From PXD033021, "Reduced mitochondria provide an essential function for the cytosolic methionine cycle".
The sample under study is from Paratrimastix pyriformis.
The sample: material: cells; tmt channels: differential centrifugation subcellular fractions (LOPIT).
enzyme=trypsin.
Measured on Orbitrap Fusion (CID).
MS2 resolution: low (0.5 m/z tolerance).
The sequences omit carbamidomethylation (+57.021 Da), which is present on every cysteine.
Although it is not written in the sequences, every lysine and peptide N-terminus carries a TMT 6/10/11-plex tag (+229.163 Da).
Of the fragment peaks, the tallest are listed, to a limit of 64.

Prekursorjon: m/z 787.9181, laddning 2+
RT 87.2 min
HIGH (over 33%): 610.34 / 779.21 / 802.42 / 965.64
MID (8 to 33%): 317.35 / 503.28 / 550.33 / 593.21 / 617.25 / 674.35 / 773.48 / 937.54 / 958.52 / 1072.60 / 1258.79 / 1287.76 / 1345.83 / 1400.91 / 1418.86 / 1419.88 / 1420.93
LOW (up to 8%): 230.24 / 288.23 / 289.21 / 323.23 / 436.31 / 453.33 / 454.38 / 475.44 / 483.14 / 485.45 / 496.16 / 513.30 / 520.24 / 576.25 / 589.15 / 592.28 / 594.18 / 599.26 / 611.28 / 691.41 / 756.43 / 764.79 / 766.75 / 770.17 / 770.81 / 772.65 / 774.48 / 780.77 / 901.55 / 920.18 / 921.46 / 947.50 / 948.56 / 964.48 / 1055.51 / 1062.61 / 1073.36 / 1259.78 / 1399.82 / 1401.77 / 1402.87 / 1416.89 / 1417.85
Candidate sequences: {"SWNGQYPPQLR": "99%"}
PTMs: only the fixed ones; Formula: C69[13C]4H108N19[15N]O19; Share of listed intensity explained: 72%; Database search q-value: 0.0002; Source protein: dihydropyrimidine dehydrogenase (NADP(+)) (PAPYR_2780, A0ABQ8UP25); Protein positions: 864-874; Taxon: Paratrimastix pyriformis; Order not fixed by the main ion series: P8-Q9
Matched peaks:
- 965.64: b6
- 779.21: prec-H2O++
- 610.34: y5
- 802.42: b5
- 773.48: y6
- 1072.60: y9
- 958.52: y8
- 937.54: a6
- 1258.79: y10
- 617.25: b3
- 1400.91: b10
- 317.35: b1
- 674.35: b4
- 1287.76: b9
- 503.28: b2
- 513.30: y4
- 948.56: b6-NH3
- 475.44: a2
- 756.43: y6-NH3
- 901.55: y7
- 611.28: y5 M+1
- 1062.61: b7
- 1055.51: y9-NH3
- 289.21: a1
- 947.50: b6-H2O
- 1259.78: y10 M+1
- 288.23: y2
- 485.45: b2-H2O
- 1401.77: b10 M+1
- 599.26: b3-H2O